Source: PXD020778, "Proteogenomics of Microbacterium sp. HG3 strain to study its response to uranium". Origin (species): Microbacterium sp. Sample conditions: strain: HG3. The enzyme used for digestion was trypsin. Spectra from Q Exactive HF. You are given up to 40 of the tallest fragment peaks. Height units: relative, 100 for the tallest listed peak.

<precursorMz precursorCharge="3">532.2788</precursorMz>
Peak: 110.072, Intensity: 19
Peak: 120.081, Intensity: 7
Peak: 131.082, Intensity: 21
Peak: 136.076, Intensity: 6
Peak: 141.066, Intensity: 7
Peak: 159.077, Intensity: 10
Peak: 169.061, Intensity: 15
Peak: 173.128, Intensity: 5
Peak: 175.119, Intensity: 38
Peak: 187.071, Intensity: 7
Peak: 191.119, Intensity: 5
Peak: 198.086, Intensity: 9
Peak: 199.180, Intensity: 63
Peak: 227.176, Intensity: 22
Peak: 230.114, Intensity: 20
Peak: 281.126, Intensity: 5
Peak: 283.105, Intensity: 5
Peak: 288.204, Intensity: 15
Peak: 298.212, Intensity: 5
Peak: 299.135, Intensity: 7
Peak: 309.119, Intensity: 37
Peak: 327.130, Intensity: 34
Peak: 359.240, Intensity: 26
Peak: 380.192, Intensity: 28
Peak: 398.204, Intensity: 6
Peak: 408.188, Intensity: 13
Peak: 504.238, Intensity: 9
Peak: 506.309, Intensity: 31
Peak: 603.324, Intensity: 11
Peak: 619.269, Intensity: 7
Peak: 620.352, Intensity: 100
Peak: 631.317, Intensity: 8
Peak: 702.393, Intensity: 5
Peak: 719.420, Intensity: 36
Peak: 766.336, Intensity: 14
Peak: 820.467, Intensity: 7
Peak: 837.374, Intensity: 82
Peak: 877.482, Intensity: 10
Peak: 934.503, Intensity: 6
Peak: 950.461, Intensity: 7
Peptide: [-17.0265]-QELSMPPAIEAAQVK - outside chance, 25% or another sequence or form - favoured, 75%
Peak assignments:
766.336 b7
837.374 b8
950.461 b9